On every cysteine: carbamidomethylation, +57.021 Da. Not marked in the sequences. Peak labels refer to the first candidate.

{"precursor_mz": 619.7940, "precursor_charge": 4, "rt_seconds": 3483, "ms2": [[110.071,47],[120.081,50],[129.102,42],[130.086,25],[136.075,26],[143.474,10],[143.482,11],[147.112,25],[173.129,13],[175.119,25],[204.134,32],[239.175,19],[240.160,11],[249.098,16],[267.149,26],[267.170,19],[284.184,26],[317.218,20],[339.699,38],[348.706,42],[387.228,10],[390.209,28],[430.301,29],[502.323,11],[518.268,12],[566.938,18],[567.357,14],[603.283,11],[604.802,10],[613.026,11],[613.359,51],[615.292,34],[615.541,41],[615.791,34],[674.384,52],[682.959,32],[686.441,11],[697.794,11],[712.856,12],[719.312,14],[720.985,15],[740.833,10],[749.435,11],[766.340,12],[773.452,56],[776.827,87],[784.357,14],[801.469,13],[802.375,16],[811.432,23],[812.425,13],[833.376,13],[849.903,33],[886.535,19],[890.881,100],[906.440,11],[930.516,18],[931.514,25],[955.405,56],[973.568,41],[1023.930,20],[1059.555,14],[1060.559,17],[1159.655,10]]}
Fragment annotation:
- 147.112: y1 +K
- 204.134: y2 +G
- 317.218: y3 +I
- 430.301: y4 +L
- 567.357: y5 +H
- 284.184: y5^2+
- 348.706: y6^2+ +E
- 811.432: y7 +D
- 849.903: y15^2+
- 566.938: y15^3+
- 906.440: y16^2+ +L
- 802.375: y21^3+
- 1023.930: b18^2+
- 129.102: y1-18
- 130.086: y1-17
- 339.699: y6-18^2+
- 615.292: p-18^4+
- 615.541: p-17^4+
- 110.071: immonium H
- 136.075: immonium Y
- 615.791: p-17^4+ iso1
Best match: ASDEYVLPPLEANDLDEHLIGK plus a calcium ion in place of two protons (+37.947 Da), site not determined
Assignment confidence: 0.40
Other contenders: anything else, probability 0.60
Observed mass: 2475.147 Da

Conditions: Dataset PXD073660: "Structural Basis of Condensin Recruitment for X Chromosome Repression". Sample source (organism): Caenorhabditis elegans. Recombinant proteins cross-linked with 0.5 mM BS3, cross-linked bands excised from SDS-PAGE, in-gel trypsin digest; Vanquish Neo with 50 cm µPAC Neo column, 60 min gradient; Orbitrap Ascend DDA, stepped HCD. Sample conditions: treatment: BS3 cross-linking; dose: 0.5 mM BS3; extract: in-gel trypsin digest of cross-linked bands. Digestion enzyme: trypsin. Data acquired on Orbitrap Ascend.